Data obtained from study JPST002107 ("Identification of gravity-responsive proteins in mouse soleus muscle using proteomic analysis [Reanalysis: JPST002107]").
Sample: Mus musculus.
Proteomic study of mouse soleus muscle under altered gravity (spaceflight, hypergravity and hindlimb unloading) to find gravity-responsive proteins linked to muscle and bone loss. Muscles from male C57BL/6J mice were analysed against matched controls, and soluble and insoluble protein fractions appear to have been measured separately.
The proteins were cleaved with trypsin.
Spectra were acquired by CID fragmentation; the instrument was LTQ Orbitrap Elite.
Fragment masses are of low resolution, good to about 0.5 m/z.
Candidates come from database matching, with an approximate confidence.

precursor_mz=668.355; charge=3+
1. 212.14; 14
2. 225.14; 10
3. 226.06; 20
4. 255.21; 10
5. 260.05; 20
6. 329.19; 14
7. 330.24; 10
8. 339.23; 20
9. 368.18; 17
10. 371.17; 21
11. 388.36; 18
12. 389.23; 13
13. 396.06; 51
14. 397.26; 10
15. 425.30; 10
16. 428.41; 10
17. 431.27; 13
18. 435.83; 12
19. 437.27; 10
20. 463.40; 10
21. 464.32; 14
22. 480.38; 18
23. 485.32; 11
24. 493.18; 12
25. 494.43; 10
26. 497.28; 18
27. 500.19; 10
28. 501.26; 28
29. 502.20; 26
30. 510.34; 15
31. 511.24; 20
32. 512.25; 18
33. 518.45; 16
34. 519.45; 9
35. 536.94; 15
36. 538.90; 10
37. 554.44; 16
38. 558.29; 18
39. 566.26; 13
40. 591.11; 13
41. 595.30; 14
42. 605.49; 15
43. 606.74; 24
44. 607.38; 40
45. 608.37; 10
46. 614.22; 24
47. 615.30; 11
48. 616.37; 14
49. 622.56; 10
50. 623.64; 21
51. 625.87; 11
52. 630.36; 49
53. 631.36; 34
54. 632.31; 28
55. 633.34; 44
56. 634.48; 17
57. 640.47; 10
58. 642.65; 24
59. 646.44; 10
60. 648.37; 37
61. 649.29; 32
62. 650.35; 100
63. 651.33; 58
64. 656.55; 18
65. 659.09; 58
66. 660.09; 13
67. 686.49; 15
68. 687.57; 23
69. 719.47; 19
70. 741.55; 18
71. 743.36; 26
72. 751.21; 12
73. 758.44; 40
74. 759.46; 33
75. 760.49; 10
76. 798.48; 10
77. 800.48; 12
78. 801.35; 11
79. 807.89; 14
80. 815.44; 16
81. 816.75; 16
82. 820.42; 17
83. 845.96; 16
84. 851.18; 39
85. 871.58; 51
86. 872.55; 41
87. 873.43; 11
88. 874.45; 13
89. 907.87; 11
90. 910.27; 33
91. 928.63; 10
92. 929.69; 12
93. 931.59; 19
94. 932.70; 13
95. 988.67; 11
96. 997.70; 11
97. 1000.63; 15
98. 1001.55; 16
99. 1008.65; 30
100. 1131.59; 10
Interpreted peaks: {"260.05": "y2", "388.36": "y3", "501.26": "y4", "630.36": "y5", "758.44": "y6", "871.58": "y7", "1000.63": "y8", "1131.59": "y9", "566.26": "y9^2", "659.09": "y10^2", "845.96": "y13^2", "910.27": "y14^2", "607.38": "y14^3", "623.64": "b10^2", "687.57": "b11^2"}
Match: ALKDEEK(cm)MELQEIQLK (0.35) / ALK(cm)DEEKMELQEIQLK (0.35)
The fragments leave the site open.